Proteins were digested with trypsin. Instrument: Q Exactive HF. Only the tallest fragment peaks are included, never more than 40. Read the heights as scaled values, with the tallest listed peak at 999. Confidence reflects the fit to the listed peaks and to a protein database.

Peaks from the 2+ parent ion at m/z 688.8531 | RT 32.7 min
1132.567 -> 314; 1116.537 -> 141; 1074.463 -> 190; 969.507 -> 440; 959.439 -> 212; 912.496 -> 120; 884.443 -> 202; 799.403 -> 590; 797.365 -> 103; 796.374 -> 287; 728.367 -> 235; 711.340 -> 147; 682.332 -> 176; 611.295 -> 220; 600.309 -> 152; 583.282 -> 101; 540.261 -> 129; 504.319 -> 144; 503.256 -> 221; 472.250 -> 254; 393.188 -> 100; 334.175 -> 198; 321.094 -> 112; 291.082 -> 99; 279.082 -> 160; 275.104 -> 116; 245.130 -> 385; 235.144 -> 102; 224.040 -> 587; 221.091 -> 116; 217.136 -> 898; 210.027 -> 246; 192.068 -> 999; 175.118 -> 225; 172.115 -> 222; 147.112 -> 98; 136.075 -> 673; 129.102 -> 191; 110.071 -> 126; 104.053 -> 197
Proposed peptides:
1. MLYGLAQQGNGPK	99%
PTMs: none; Theoretical neutral mass: 1375.6918 Da; Backbone bonds with an ion: 7 of 12
Labelled peaks: 217.14 a2, 136.08 immonium Y, 799.40 y8, 969.51 y10, 245.13 b2, 1132.57 y11, 472.25 y5, 728.37 y7, 334.18 internal-LYG, 104.05 immonium M, 129.10 y1-H2O, 600.31 y6, 711.34 y7-NH3, 221.09 internal-YG, 583.28 y6-NH3, 147.11 y1